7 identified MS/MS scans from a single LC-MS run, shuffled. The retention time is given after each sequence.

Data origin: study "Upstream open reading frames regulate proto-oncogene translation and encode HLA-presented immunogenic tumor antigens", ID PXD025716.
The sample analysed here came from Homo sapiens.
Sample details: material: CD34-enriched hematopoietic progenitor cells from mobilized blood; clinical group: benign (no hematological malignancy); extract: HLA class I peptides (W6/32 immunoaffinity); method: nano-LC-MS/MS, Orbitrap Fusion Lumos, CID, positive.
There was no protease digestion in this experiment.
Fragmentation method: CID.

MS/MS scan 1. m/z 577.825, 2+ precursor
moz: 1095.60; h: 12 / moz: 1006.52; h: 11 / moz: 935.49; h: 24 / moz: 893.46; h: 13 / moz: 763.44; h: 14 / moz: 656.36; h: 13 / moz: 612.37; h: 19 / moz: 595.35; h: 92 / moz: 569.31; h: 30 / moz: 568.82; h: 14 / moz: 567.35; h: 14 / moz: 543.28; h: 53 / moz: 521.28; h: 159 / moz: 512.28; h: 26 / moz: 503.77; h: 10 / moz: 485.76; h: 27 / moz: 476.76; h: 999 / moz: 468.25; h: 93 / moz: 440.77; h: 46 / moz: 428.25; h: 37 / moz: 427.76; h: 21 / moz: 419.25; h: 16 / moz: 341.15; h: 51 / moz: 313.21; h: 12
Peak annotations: 313.21 [b2], 341.15 [PAGD internal], 419.25 [b7(2+)], 468.25 [b8-NH3(2+)], 476.76 [b8(2+)], 503.77 [b9-NH3(2+)], 512.28 [b9(2+)], 543.28 [y6], 568.82 [precursor-H2O(2+)], 569.31 [precursor-NH3(2+)], 595.35 [b4-NH3], 612.37 [b4], 656.36 [y7], 763.44 [b6-NH3], 935.49 [b8-NH3], 1006.52 [b9-NH3]
Possible identities:
1) RRWLPAGDAL (99%)
tR = 43.8 min

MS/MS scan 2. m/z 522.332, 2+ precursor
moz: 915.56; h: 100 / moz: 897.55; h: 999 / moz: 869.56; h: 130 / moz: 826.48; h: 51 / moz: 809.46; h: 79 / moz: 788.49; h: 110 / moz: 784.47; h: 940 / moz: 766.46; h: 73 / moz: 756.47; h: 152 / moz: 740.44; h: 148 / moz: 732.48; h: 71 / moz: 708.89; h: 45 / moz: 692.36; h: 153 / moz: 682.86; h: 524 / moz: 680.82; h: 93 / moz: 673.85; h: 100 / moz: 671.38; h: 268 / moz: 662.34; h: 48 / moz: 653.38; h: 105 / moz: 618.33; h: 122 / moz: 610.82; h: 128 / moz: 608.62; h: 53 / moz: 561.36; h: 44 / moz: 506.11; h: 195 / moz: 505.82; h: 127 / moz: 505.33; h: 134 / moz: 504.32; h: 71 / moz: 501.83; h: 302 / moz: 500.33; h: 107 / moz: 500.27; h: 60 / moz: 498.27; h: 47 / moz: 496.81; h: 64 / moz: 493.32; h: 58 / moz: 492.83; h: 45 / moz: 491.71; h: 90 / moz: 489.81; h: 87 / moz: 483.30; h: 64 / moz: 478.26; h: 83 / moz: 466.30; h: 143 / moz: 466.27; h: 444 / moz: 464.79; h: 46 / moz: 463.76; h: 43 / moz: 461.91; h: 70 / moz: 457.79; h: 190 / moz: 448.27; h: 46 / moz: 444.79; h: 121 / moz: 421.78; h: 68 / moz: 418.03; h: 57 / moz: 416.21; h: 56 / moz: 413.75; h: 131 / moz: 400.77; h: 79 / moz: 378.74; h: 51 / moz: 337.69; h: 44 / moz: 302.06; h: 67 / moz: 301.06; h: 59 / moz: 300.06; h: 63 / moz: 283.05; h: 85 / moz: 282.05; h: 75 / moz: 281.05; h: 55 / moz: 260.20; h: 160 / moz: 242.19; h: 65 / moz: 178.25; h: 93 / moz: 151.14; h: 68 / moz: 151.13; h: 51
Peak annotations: 242.19 [y2-H2O], 260.20 [y2], 416.21 [NLST internal], 483.30 [b4], 561.36 [y5], 653.38 [b6-H2O], 671.38 [b6], 756.47 [a7], 766.46 [b7-H2O], 784.47 [b7], 788.49 [y7], 869.56 [a8], 897.55 [b8]
Possible identities:
1) VRNLSTILK (99%)
tR = 32.2 min

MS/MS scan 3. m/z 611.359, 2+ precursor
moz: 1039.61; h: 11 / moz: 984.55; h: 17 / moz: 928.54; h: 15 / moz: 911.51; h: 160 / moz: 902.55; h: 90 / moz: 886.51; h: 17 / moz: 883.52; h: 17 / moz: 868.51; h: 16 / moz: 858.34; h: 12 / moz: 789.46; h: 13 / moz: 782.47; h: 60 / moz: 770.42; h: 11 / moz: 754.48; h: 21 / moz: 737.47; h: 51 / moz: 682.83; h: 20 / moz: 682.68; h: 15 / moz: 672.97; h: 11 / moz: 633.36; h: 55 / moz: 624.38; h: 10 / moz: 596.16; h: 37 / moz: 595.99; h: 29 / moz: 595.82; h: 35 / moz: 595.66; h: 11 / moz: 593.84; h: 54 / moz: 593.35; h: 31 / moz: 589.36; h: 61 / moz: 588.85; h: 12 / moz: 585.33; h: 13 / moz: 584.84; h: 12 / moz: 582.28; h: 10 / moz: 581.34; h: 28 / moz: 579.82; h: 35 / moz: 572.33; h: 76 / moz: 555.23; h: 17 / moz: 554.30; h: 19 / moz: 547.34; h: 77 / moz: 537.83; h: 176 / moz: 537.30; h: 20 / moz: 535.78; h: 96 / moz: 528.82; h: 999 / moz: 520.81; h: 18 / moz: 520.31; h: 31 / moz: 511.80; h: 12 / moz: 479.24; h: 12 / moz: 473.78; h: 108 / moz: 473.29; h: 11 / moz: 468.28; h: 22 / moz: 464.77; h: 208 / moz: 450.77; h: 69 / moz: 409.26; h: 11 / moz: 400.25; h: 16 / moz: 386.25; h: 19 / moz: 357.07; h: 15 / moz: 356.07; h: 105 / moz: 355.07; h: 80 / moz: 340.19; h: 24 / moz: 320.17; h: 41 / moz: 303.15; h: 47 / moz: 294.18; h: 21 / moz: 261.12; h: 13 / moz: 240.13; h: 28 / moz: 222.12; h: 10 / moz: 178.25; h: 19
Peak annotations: 294.18 [y2], 303.15 [b2-NH3], 320.17 [b2], 340.19 [PLE internal], 400.25 [b6(2+)], 464.77 [b7(2+)], 468.28 [PLEK internal], 520.31 [b8-NH3(2+)], 528.82 [b8(2+)], 572.33 [b4-NH3], 589.36 [b4], 633.36 [y5], 782.47 [b6-NH3], 789.46 [y6], 902.55 [y7], 911.51 [b7-NH3], 928.54 [b7], 1039.61 [b8-NH3]
Possible identities:
1) YRLRPLEKF (99%)
tR = 35.8 min

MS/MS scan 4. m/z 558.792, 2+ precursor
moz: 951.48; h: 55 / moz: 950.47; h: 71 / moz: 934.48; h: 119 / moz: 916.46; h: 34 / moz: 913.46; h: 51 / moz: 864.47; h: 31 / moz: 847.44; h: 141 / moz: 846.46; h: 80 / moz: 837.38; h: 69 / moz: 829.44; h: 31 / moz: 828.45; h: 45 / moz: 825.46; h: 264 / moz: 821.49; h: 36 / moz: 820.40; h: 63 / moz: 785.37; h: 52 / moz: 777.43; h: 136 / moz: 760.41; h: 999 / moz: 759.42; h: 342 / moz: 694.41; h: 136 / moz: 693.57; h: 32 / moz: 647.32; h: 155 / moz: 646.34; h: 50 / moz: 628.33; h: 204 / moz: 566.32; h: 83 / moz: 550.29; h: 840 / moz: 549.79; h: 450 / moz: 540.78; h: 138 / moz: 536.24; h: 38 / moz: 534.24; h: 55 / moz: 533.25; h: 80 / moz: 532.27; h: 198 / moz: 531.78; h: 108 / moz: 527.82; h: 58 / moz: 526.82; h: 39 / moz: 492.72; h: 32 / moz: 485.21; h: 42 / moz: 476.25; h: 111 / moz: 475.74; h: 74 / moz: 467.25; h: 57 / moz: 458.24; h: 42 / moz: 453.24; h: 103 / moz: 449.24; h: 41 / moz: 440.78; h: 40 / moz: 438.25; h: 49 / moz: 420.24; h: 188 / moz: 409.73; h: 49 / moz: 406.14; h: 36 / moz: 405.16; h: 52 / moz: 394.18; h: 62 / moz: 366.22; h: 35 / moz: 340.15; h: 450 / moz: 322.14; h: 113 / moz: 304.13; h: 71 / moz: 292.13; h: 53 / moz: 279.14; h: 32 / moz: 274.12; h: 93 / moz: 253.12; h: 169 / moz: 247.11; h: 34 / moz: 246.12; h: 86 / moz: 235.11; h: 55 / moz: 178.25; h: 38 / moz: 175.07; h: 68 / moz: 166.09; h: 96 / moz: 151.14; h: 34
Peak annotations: 166.09 [y1], 175.07 [SS internal], 235.11 [y2-H2O], 253.12 [y2], 274.12 [b2-H2O], 292.13 [b2], 322.14 [y3-H2O], 340.15 [y3], 405.16 [b3-H2O], 406.14 [b3-NH3], 453.24 [y4], 467.25 [b8-H2O(2+)], 476.25 [b8(2+)], 533.25 [b4-H2O], 534.24 [b4-NH3], 549.79 [precursor-H2O(2+)], 566.32 [y5], 646.34 [b5-H2O], 647.32 [b5-NH3], 694.41 [y6], 759.42 [b6-H2O], 760.41 [b6-NH3], 777.43 [b6], 825.46 [y7], 846.46 [b7-H2O], 847.44 [b7-NH3], 864.47 [b7], 934.48 [b8-NH3]
Possible identities:
1) QYMKIISSF (99%)
tR = 59.9 min

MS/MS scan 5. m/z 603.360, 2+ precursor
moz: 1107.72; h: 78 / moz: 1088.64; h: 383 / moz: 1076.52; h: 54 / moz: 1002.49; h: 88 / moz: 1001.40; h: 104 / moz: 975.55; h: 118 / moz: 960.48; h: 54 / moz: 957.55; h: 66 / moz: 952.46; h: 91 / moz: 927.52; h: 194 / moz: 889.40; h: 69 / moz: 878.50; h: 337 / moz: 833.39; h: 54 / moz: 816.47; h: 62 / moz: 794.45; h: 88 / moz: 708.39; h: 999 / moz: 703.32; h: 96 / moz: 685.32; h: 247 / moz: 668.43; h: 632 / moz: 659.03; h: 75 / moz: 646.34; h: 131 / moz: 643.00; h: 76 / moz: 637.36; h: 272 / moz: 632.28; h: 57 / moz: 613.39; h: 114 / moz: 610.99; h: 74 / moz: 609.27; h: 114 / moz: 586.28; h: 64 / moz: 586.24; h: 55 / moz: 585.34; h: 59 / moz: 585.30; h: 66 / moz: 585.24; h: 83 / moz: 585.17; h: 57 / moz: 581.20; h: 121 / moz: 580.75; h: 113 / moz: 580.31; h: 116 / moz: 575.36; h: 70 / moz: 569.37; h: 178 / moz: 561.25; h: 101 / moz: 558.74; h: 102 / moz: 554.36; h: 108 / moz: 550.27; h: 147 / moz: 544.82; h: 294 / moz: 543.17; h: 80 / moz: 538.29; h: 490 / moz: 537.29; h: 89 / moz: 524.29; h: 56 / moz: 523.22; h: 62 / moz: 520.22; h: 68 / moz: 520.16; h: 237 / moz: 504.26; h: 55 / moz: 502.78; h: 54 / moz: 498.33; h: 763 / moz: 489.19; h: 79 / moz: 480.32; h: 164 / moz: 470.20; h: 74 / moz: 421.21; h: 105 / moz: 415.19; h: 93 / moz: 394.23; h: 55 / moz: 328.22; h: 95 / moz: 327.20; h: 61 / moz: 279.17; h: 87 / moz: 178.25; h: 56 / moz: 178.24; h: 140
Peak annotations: 328.22 [b3], 394.23 [y3], 421.21 [GSYL internal], 480.32 [b5-H2O], 498.33 [b5], 538.29 [y5], 569.37 [b6], 637.36 [y6], 668.43 [b7], 708.39 [y7], 878.50 [y9], 957.55 [b10-H2O], 975.55 [b10], 1088.64 [b11]
Possible identities:
1) TLLGLAVGSYLV (99%)
tR = 100.0 min

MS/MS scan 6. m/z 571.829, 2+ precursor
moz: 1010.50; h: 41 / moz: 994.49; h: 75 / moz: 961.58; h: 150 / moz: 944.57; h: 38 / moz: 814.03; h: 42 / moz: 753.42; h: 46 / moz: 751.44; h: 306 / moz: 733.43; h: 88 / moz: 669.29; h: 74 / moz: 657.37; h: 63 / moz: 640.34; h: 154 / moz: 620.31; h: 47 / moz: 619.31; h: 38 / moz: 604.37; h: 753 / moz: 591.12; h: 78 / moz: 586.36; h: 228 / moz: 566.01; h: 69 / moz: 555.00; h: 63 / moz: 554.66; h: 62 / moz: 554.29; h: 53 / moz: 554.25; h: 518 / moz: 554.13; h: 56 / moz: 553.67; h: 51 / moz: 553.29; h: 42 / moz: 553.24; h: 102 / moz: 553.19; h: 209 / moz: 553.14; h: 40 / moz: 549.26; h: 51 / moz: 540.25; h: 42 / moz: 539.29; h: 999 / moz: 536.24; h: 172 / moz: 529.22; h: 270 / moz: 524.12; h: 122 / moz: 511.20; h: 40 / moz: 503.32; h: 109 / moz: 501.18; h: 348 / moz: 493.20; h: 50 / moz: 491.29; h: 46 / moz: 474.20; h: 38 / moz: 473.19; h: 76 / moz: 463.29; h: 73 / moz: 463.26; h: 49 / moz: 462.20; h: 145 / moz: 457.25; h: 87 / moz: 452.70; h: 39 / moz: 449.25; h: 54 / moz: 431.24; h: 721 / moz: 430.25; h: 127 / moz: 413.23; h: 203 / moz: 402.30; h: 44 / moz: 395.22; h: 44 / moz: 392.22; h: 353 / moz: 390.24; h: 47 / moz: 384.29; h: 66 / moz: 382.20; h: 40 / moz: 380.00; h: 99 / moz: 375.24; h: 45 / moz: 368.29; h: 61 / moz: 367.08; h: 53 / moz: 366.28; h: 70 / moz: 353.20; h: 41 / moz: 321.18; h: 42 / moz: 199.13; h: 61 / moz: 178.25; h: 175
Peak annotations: 390.24 [b3], 392.22 [y3], 491.29 [YILT internal], 503.32 [b4], 539.29 [y4], 586.36 [b5-H2O], 604.37 [b5], 640.34 [y5], 733.43 [b6-H2O], 751.44 [b6], 753.42 [y6], 961.58 [b8]
Possible identities:
1) IYILTFPLY (99%)
tR = 105.5 min

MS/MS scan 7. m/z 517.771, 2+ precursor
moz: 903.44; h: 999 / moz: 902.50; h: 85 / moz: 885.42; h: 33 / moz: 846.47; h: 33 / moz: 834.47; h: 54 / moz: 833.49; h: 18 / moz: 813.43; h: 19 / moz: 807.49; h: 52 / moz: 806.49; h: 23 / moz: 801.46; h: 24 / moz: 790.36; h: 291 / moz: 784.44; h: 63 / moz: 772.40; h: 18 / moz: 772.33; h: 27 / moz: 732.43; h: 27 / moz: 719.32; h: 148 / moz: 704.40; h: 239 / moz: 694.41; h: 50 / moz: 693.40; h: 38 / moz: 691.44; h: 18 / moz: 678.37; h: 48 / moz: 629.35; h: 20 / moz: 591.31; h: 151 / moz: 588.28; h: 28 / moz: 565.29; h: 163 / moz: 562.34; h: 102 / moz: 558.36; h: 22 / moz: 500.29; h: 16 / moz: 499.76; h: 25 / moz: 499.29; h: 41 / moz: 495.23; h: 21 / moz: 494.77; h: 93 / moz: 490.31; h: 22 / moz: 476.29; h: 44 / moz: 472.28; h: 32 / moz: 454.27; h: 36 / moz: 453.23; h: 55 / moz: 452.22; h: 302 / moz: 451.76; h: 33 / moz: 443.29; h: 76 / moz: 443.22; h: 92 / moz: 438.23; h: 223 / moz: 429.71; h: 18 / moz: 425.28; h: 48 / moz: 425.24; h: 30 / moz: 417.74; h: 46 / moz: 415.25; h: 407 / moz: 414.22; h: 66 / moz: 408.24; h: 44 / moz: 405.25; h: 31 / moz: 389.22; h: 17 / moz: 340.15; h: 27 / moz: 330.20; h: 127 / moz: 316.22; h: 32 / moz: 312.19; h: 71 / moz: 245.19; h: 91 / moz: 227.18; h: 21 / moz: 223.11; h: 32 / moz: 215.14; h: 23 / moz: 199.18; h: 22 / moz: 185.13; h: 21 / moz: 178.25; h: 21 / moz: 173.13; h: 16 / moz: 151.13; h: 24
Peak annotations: 185.13 [AL internal], 223.11 [a2], 227.18 [y2-H2O], 245.19 [y2], 316.22 [y3], 443.22 [b8-H2O(2+)], 452.22 [b8(2+)], 588.28 [b5], 719.32 [b6], 784.44 [y7], 790.36 [b7], 903.44 [b8]
Possible identities:
1) SYSHIMALI (99%)
tR = 63.3 min